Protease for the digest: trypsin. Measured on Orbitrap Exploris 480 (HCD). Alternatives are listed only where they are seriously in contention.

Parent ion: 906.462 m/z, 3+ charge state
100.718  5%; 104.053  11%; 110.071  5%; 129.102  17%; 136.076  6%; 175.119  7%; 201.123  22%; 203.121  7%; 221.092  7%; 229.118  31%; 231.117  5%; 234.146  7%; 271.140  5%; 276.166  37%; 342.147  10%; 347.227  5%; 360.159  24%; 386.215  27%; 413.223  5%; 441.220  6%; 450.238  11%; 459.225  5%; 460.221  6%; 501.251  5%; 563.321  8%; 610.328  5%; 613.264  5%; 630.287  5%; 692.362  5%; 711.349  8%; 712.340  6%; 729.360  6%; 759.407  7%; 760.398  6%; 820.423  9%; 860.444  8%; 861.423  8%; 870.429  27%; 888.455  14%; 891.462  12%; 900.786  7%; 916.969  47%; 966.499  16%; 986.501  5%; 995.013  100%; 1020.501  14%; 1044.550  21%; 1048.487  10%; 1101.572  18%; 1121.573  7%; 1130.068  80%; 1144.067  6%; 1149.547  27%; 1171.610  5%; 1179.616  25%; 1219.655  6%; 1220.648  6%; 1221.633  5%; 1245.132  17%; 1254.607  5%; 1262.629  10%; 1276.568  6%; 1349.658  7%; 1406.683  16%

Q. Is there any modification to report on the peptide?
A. Nope.

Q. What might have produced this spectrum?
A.
* EVMVGNVGVGGSNPIRIQSMLTSDTR 99%

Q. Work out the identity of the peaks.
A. 175.119 = y1, 276.166 = y2, 692.362 = y6, 759.407 = y13^2, 888.455 = y16^2, 916.969 = y17^2, 966.499 = y18^2, 995.013 = y19^2, 1044.550 = y20^2, 1101.572 = y21^2, 1130.068 = y22^2, 1179.616 = y23^2, 1245.132 = y24^2, 229.118 = b2, 360.159 = b3, 459.225 = b4, 630.287 = b6, 729.360 = b7, 460.221 = y4-H2O, 986.501 = y19-NH3^2, 1121.573 = y22-NH3^2, 342.147 = b3-H2O, 441.220 = b4-H2O, 613.264 = b6-NH3, 711.349 = b7-H2O, 712.340 = b7-NH3, 201.123 = a2, 900.786 = parent-NH3^3, 203.121 = int VM-CO, 231.117 = int VM, 271.140 = int VGN, 104.053 = immonium M